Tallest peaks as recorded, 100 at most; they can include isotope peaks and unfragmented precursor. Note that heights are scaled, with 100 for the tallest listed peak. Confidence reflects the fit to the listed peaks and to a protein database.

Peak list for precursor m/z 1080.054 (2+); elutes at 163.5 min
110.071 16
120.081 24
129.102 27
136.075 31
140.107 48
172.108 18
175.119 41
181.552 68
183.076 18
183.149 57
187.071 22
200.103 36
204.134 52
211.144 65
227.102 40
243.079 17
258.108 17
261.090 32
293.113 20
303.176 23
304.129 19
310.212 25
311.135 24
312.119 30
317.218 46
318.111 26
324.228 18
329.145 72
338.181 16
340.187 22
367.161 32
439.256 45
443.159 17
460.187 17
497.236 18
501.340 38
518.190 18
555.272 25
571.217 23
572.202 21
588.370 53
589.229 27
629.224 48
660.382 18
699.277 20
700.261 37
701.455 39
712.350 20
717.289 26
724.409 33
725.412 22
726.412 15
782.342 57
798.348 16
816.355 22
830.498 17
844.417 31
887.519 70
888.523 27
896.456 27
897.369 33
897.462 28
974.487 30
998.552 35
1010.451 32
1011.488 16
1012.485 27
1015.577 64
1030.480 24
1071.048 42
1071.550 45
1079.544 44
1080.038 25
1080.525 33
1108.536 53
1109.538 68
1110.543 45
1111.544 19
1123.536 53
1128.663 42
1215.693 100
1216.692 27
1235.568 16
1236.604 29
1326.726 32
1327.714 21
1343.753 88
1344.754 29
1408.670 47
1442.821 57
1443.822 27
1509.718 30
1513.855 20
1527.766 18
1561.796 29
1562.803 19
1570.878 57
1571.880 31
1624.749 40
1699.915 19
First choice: QAEMEGAVQSIQGELSK[+56.0262]LGK - high
Modified residues: propionylation on K17 | Monoisotopic mass: 2158.0940 Da | Backbone bonds with an ion: 17 of 19 | Protein match: Caveolae-associated protein 1 (CAVIN1, Q6NZI2) | Protein's organism: Homo sapiens | Measured neutral mass: 2158.093 Da
Interpreted peaks: 129.102 [y1-H2O+] | 172.108 [a2+] | 183.076 [b2-NH3+] | 187.071 [int EG] | 200.103 [b2+] | 204.134 [y2+] | 243.079 [int EM-H2O] | 258.108 [int EGA] | 261.090 [int EM] | 311.135 [b3-H2O+] | 312.119 [b3-NH3+] | 317.218 [y3+] | 318.111 [int MEG] | 329.145 [b3+] | 443.159 [b4-NH3+] | 460.187 [b4+] | 501.340 [y4+] | 571.217 [b5-H2O+] | 572.202 [b5-NH3+] | 588.370 [y5+] | 589.229 [b5+] | 629.224 [b6-NH3+] | 699.277 [b7-H2O+] | 700.261 [b7-NH3+] | 701.455 [y6+] | 717.289 [b7+] | 798.348 [b8-H2O+] | 816.355 [b8+] | 830.498 [y7+] | 887.519 [y8+] | 888.523 [y8+ M+1] | 998.552 [y9-NH3+] | 1015.577 [y9+] | 1071.048 [precursor-H2O++] | 1071.550 [precursor-H2O++ M+1] | 1128.663 [y10+] | 1215.693 [y11+] | 1216.692 [y11+ M+1] | 1326.726 [y12-NH3+] | 1343.753 [y12+] | 1344.754 [y12+ M+1] | 1442.821 [y13+] | 1443.822 [y13+ M+1] | 1513.855 [y14+] | 1570.878 [y15+] | 1571.880 [y15+ M+1] | 1699.915 [y16+]

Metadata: The study's record names Escherichia coli and Homo sapiens. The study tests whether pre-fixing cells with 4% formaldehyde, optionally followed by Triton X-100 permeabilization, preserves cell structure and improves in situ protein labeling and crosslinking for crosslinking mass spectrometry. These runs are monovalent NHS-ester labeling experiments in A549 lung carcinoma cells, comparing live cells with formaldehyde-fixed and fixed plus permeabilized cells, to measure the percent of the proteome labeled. The sample: strain: A549; material: cells; treatment: 4% formaldehyde fixation; dose: 1 mM labeling reagent; time: 30 min labeling; medium: Ham's F-12K with 10% FBS. Digest: trypsin. The fragmentation method was HCD, and the measurements were made on Orbitrap Eclipse.